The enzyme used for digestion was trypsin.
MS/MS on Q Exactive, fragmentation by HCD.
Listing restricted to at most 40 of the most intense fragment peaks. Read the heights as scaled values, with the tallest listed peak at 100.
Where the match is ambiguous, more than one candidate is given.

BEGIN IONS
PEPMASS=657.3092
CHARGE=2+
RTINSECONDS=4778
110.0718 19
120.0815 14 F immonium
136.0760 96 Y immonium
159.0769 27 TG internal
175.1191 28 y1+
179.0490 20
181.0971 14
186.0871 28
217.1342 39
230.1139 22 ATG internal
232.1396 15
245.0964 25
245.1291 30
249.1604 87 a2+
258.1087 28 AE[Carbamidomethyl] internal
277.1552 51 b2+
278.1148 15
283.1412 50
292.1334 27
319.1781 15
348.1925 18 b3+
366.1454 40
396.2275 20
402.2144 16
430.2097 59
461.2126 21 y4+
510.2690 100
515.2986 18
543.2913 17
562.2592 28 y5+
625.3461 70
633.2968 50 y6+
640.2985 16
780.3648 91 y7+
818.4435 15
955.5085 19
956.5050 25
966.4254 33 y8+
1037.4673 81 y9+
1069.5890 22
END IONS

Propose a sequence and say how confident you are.
#1 YLAE[Carbamidomethyl]FATGNDR (fairly confident)

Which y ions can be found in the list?
y1, y4, y5, y6, y7, y8 and y9.